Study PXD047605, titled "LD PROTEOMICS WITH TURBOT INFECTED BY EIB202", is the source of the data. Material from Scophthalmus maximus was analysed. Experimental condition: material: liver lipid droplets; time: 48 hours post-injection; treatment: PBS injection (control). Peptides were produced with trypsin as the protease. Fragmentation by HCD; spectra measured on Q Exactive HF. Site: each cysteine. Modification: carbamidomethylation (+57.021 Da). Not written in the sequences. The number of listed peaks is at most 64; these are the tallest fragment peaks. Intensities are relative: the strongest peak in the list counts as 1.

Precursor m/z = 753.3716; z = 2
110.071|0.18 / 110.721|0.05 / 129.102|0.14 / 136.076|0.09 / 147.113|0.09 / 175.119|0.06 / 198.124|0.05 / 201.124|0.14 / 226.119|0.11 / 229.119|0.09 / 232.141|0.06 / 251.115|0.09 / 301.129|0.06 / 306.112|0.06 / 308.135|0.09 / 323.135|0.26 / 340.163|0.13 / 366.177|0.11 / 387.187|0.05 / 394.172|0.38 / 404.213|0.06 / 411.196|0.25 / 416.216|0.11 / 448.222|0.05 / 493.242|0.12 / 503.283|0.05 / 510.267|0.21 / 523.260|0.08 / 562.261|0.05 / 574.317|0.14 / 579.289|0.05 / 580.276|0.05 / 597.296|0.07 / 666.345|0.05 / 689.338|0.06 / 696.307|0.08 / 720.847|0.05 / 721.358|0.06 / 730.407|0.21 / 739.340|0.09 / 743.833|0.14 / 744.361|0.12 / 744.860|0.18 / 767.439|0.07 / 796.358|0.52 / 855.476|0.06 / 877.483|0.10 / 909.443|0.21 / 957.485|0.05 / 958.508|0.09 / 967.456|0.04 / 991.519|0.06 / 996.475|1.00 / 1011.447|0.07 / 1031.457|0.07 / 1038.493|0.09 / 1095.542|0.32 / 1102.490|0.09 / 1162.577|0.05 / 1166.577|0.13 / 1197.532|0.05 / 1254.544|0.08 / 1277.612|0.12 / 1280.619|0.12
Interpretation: VEDGNNFGVAVQEK (prob. 0.90)
Modifications: none | Theoretical neutral mass: 1504.7158 Da | Mass error: +8.5 ppm | Measured neutral mass: 1504.729 Da
Fragment matches: 147.113 = y1; 404.213 = y3; 503.283 = y4; 574.317 = y5; 730.407 = y7; 877.483 = y8; 991.519 = y9; 1162.577 = y11; 1277.612 = y12; 229.119 = b2; 129.102 = y1-18; 387.187 = y3-17; 201.124 = a2; 744.361 = prec-18^2+; 744.860 = prec-17^2+